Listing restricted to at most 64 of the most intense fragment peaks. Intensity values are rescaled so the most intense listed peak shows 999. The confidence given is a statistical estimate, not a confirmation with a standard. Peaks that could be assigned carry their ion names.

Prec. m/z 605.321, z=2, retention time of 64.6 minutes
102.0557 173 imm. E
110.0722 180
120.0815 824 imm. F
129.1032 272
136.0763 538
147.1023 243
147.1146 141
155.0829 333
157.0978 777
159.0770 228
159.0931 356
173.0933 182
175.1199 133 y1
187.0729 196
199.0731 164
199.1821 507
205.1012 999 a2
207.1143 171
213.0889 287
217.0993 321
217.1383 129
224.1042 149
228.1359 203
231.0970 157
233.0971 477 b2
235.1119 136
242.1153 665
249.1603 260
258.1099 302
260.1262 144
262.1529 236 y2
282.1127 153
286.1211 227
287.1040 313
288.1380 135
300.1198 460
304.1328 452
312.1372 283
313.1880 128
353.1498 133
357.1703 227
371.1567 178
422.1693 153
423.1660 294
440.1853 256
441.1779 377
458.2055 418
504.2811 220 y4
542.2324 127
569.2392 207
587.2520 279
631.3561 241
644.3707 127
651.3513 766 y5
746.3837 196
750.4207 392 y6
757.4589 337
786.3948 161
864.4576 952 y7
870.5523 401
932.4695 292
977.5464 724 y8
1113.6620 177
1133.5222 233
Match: TMINVFLESR, 99%
PTMs: none | Theoretical neutral mass: 1208.6223 Da | Explained intensity: 30% | Bond coverage: 7 of 9 | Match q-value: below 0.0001 | Protein: Protein MSS2, mitochondrial (MSS2, P40990)

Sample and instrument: The sample was taken from Saccharomyces cerevisiae. The sample: material: mitochondria; genotype: wild type; method: Orbitrap Exploris 480, DDA positive mode. Digestion protease: trypsin. Fragmentation: HCD.